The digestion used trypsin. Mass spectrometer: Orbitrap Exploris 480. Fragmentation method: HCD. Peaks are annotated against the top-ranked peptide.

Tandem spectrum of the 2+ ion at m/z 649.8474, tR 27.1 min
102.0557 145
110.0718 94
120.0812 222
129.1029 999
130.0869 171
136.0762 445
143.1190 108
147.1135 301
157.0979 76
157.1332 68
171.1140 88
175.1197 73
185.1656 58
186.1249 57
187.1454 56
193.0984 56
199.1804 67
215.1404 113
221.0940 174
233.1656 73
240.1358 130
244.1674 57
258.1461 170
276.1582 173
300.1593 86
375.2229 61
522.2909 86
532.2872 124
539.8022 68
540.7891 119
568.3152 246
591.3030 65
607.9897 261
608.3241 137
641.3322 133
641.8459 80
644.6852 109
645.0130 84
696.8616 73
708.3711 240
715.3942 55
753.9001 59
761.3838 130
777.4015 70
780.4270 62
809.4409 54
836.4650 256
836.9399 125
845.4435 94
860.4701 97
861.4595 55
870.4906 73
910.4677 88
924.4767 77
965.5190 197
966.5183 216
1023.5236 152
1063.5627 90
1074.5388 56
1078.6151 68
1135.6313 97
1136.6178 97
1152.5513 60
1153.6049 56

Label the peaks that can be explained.
102.0557: imm. E, 120.0812: imm. F, 129.1029: y1-H2O, 130.0869: y1-NH3, 136.0762: imm. Y, 143.1190: int GI-CO, 147.1135: y1, 171.1140: int GI, 193.0984: a2, 221.0940: b2, 258.1461: y2-H2O, 276.1582: y2, 300.1593: int GIE, 375.2229: y3, 522.2909: y4, 539.8022: y8++, 568.3152: y9++, 591.3030: b5, 641.3322: parent-NH3++, 708.3711: y5, 777.4015: b6, 836.4650: y6, 924.4767: b7, 965.5190: y7, 966.5183: y7 isotope, 1023.5236: b8, 1135.6313: y9, 1152.5513: b9

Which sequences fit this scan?
YGIEKWFVEK
Confidence: very strong, 99%
Alternative assignments: none

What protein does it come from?
Resolvase, N-terminal catalytic domain protein (DEACI_0325, A0A8S0X6E1), residues 25 to 34.

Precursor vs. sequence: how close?
Calculated m/z: 649.8426; error: +7.4 ppm.